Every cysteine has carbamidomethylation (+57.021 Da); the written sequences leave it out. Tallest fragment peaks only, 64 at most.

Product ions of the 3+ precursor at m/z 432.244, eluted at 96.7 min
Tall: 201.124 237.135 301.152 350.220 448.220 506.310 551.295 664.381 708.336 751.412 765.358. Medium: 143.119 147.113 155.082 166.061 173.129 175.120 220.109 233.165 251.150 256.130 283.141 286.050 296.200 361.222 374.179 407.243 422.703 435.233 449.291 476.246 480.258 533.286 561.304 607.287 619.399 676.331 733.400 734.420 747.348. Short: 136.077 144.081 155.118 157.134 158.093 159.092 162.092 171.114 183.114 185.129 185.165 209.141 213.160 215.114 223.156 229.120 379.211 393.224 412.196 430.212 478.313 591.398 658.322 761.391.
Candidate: VHLVGIDIFN[Ammonia-loss]GK (prob. 75%)
Peak assignments: 147.113 is y1, 209.141 is a2, 237.135 is b2, 283.141 is y3-H2O, 301.152 is y3, 350.220 is b3, 407.243 is internal-HLVG, 430.212 is y4-H2O, 448.220 is y4, 449.291 is b4, 478.313 is a5, 506.310 is b5, 561.304 is y5, 591.398 is a6, 619.399 is b6, 658.322 is y6-H2O, 676.331 is y6, 734.420 is b7

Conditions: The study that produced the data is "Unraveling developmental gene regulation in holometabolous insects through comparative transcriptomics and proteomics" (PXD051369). Sample species: Bombyx mori. The proteins had been digested by trypsin. Tandem mass spectra were obtained on Orbitrap Exploris 480 by means of HCD fragmentation.